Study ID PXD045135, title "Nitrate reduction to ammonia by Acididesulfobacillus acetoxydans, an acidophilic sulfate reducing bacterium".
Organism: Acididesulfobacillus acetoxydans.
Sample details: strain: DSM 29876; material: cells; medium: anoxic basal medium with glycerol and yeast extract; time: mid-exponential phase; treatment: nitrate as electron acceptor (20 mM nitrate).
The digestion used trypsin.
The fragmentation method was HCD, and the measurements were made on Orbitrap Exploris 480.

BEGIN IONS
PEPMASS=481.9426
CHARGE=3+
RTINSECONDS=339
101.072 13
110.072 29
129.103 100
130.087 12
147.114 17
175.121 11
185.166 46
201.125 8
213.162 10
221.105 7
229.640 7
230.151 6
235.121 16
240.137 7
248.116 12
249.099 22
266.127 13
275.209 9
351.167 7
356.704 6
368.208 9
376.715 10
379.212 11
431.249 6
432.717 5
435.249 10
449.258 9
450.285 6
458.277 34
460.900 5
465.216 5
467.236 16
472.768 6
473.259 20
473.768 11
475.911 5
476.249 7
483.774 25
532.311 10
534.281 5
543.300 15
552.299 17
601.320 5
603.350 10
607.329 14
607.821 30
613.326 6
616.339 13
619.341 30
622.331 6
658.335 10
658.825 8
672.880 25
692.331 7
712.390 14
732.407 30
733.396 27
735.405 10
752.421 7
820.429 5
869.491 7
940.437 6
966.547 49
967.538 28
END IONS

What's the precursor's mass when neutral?
Subtract 1.00728 from the m/z and multiply the result by 3: 1442.806 Da.

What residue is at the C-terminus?
K (lysine).

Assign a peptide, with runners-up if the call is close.
VLQHPHISAGEKK
Estimated confidence: almost certain, 99%
Other possibilities: n/a

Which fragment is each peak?
imm(Q) = 101.072 | imm(H) = 110.072 | y1-H2O = 129.103 | y1-NH3 = 130.087 | y1 = 147.114 | a2 = 185.166 | int. IS = 201.125 | b2 = 213.162 | int. HP = 235.121 | int. QH = 266.127 | y2 = 275.209 | b6++ = 356.704 | int. LQH = 379.212 | y8++ = 435.249 | y9++ = 483.774 | y5 = 532.311 | y10-H2O++ = 543.300 | y10++ = 552.299 | y6-H2O = 601.320 | y11-H2O++ = 607.329 | y11-NH3++ = 607.821 | y11++ = 616.339 | y6 = 619.341 | y12++ = 672.880 | b6 = 712.390 | y8 = 869.491 | y9 = 966.547